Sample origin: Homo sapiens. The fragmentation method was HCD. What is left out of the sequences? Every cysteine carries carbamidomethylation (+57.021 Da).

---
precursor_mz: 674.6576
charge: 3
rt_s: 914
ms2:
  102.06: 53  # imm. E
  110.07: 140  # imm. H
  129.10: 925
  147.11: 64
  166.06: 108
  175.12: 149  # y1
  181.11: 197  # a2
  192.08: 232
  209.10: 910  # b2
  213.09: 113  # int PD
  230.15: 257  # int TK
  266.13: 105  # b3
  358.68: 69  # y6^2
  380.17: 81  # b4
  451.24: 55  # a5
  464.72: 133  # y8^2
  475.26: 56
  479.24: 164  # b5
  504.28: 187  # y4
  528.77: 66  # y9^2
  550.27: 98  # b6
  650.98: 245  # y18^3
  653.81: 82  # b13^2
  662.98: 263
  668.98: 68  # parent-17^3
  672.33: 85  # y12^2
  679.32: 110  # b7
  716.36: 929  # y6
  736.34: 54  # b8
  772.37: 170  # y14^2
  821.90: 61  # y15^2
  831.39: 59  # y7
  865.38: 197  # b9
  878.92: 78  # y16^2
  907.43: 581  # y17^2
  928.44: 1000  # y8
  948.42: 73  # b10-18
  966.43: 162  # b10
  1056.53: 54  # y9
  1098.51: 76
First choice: AHGNVAEGETKPDPDVTER - 0.99
Modified residues: none
Elemental formula: C83H132N26O33
Theoretical neutral mass: 2020.9450 Da
Mass error: +2.9 ppm
Matched intensity: 80%
Bond coverage: 15 of 18
Source protein: Hemopexin (HPX, P02790)
Location: 31-49
Taxon: Homo sapiens
Neutral mass: 2020.951 Da
Stretches of unproven order: P14-D15, V16-E18